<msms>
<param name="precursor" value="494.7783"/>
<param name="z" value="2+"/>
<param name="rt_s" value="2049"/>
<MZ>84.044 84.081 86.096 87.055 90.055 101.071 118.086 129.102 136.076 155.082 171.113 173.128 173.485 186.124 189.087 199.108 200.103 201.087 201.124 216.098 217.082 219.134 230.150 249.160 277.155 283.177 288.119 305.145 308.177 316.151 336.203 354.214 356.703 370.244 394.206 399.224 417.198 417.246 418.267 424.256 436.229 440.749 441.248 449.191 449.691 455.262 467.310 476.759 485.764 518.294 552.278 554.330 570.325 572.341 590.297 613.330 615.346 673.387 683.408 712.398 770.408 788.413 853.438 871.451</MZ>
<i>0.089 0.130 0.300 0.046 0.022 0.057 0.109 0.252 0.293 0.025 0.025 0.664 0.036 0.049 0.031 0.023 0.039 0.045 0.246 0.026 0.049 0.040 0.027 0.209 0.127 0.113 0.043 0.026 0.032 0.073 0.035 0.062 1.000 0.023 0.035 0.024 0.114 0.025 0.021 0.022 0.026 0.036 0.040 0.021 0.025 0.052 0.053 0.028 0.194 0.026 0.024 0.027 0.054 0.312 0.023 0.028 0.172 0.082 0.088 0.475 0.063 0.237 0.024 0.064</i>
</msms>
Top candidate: YLPPTKNGV (0.99)
Elemental formula: C46H73N11O13 | Matched intensity: 45% | Cleavages seen: 5 of 8 | Protein: E3 SUMO-protein ligase PIAS1 (PIAS1, O75925) | Residues: 233-241
Peak identities: 118.086 [y1], 417.246 [y4], 518.294 [y5], 615.346 [y6], 308.177 [y6++], 712.398 [y7], 356.703 [y7++], 277.155 [b2], 249.160 [a2], 171.113 [int PT-CO], 199.108 [int PT], 230.150 [int TK], 424.256 [int PPTK], 441.248 [int PTKN], 84.081 [immonium K-NH3], 86.096 [immonium L/I], 87.055 [immonium N], 136.076 [immonium Y]
Likely also present: SLDTPGKATV, 2+, precursor 494.77. Ions: 201.124 [b2], 219.134 [y2], 316.151 [b3], 417.198 [b4], 418.267 [y4], 572.341 [y6], 673.387 [y7], 770.408 [b8], 788.413 [y8], 871.451 [b9]

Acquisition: The biological material was derived from Homo sapiens. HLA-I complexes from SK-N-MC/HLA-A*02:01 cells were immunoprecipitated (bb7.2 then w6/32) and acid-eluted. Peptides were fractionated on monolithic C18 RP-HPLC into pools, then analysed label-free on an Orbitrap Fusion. The sample: run type: fraction series; strain: SK-N-MC expressing HLA-A*02:01; material: cells; health: Ewing sarcoma; treatment: interferon gamma; dose: 100 IU/mL; time: 24 h; extract: HLA class I peptides (bb7.2 immunoprecipitation); fraction: 1. Note that the peptides were measured with no protease digestion. Spectra were recorded on Orbitrap Fusion using HCD fragmentation.